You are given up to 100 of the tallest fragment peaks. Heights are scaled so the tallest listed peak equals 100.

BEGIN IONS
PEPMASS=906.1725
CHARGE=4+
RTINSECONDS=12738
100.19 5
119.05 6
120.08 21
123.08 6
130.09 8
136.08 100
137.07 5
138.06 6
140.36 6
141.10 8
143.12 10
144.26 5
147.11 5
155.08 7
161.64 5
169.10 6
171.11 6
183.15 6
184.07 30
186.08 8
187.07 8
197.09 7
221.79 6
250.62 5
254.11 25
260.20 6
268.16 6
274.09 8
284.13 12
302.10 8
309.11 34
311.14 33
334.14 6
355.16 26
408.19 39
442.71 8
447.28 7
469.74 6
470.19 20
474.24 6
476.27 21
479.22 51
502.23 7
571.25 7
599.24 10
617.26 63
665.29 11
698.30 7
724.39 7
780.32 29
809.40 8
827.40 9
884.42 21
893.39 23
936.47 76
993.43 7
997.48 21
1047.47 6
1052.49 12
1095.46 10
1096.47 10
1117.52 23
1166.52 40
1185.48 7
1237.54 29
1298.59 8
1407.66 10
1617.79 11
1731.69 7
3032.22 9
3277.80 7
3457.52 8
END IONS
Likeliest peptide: VNGGPAGEDLDSLYPGEAFDPLGLADDPDTFSELK (confidence 85%)
PTMs: none; Calculated mass: 3620.6682 Da; Precursor mass error: -2.0 ppm; Bond coverage: 10 of 34; Species: Chlorella vulgaris; Precursor neutral mass: 3620.661 Da; Order not shown by the fragments: V1-Y14, P15-D20, P21-L22, G23-L24, P28-D29, T30-F31, S32-E33
Ion assignments: imm(F) at 120.08 | y1-NH3 at 130.09 | imm(Y) at 136.08 | int PA-CO at 141.10 | int LG-CO at 143.12 | y1 at 147.11 | int GP at 155.08 | int PA at 169.10 | int LG at 171.11 | int GE at 187.07 | b2-NH3 at 197.09 | b3-NH3 at 254.11 | y2 at 260.20 | int PLG at 268.16 | int PGE at 284.13 | int GED at 302.10 | b4-NH3 at 311.14 | int AFD at 334.14 | int PAGE at 355.16 | b5-NH3 at 408.19 | int PAGED at 470.19 | y4 at 476.27 | b6-NH3 at 479.22 | int PGEAF at 502.23 | int PGEAFD at 617.26 | b8-NH3 at 665.29 | y6 at 724.39 | b9-NH3 at 780.32 | y15++ at 809.40 | b10-NH3 at 893.39 | y8 at 936.47 | b12-NH3 at 1095.46 | y21++ at 1117.52 | y10 at 1166.52 | y11 at 1237.54 | y13 at 1407.66 | y15 at 1617.79 | b34-H2O at 3457.52

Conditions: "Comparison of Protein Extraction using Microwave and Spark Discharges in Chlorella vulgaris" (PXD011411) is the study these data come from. In terms of species, the sample is from Chlorella vulgaris. The study compares protein extraction from the green alga Chlorella vulgaris by classical microwave treatment and by a self-developed spark discharge (plasma), and looks at protein modifications to judge which method is gentler. Proteins were recovered from the supernatant and the pellet, processed either directly after treatment or after 2 h incubation on ice. Sample details: material: whole cells; treatment: spark discharge; extract: pellet; time: directly processed. The proteins were cleaved with trypsin. The spectra come from Q Exactive, and fragmentation was by HCD.